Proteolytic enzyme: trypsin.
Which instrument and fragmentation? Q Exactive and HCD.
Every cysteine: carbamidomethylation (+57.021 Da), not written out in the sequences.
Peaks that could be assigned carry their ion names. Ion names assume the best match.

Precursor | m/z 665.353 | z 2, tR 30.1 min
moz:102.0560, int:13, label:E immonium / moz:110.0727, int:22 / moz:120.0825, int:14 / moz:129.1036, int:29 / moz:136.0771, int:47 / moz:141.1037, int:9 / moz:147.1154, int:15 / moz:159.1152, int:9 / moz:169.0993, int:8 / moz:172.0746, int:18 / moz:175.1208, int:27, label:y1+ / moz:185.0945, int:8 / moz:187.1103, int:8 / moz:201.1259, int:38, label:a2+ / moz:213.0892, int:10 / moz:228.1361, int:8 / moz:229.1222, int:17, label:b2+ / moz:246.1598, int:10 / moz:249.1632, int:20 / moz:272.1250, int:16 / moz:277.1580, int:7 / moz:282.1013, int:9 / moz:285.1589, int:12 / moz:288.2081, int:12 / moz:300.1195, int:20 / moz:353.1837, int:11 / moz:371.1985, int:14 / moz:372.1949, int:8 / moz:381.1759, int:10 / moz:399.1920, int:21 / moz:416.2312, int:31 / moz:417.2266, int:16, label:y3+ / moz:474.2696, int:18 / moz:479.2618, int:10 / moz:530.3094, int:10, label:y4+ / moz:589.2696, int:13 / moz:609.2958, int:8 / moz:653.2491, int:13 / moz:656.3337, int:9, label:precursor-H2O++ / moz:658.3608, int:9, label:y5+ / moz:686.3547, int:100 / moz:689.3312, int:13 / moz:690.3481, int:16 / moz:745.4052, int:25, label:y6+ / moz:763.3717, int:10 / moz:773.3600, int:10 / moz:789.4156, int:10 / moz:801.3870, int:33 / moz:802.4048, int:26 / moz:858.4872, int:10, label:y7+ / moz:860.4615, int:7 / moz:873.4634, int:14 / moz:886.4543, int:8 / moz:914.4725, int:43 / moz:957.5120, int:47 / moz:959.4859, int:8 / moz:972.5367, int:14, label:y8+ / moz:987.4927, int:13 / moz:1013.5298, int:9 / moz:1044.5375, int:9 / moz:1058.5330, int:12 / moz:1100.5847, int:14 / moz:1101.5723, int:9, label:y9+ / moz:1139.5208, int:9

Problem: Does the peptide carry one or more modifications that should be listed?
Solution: No reportable modification.

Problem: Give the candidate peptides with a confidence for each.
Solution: DLENLSQIQNR
Posterior probability: 99%

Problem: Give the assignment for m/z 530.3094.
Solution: m/z 530.3094 = y4+; the last 4 residues (IQNR), charge 1+.